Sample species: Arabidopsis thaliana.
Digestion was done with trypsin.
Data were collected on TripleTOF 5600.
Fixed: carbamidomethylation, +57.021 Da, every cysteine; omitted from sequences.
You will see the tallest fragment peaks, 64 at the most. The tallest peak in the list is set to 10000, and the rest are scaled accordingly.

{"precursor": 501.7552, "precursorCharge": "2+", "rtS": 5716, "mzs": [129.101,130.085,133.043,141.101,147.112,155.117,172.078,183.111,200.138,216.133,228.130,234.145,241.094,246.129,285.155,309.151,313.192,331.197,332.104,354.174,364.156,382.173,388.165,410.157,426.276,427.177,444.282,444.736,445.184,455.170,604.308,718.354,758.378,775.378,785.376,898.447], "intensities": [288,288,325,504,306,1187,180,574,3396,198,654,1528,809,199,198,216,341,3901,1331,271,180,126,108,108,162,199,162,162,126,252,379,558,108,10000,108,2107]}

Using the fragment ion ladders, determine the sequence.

The precursor ion at m/z 501.7552 carries charge 2+, so its neutral mass is 1001.496 Da.

y ladder (C-terminus first), start = water + proton (19.018):
y1 147.112: +128.094 = K
y2 234.145: +87.033 = S
y3 331.197: +97.052 = P
y4 444.282: +113.085 = L/I
y5 604.308: +160.026 = C(+57.02)
y6 718.354: +114.046 = N
y7 775.378: +57.024 = G
Gap from the last y ion to MH+: 227.13 = possibly A + R, or L/I + N, or Q + V (order not shown)

The b ions, taken from the N-terminus, build up from a proton (1.007):
b2 228.130: +227.123 = possibly A + R, or L/I + N, or Q + V (order not shown)
b3 285.155: +57.025 = G

What the steps support is (227.123 Da)GNCLPSK; they leave the rest open. I and L are not distinguished.

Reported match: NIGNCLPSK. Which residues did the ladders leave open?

- NI: calculated 227.127, observed 227.123
Its calculated mass is 1001.496 Da, and the precursor gives 1001.496.

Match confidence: confident
Assignments:
775.378  y7
331.197  y3
200.138  a2
234.145  y2
332.104  int. GNC
228.130  b2
718.354  y6
604.308  y5
313.192  y3-H2O
133.043  Imm-C(cam)
147.112  y1
129.101  y1-H2O
130.085  y1-NH3
216.133  y2-H2O
285.155  b3
426.276  y4-H2O
444.282  y4
444.736  y8^2
382.173  b4-NH3
445.184  int. IGNC
388.165  int. NCL